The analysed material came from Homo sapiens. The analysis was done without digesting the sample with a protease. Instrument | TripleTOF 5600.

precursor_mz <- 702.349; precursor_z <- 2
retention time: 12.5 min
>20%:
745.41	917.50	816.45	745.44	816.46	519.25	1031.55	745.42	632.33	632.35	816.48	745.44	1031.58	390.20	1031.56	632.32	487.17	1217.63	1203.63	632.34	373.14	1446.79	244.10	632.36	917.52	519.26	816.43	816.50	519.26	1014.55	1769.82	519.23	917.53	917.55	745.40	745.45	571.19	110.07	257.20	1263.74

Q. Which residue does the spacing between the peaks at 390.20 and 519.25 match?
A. Spacing 129.05 -> glutamate (E), residue mass 129.04.

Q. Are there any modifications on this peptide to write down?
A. No reportable modification.

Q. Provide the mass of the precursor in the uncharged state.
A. 1402.683 Da, where the mass equals 2 times (m/z − 1.00728).

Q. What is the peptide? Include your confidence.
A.
#1 DAGENTALLEAGRS, probability 0.99

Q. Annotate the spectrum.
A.
- 390.20: y4
- 519.25: y5
- 632.34: y6
- 745.42: y7
- 816.46: y8
- 917.50: y9
- 1031.55: y10
- 1217.63: y12
- 244.10: b3
- 373.14: b4
- 487.17: b5
- 1014.55: y10-NH3
- 571.19: b6-NH3

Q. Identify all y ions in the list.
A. y4, y5, y6, y7, y8, y9, y10 and y12.

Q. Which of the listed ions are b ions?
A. b3, b4 and b5.

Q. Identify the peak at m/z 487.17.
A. m/z 487.17 corresponds to b5, i.e. the first 5 residues (DAGEN), charge 1+.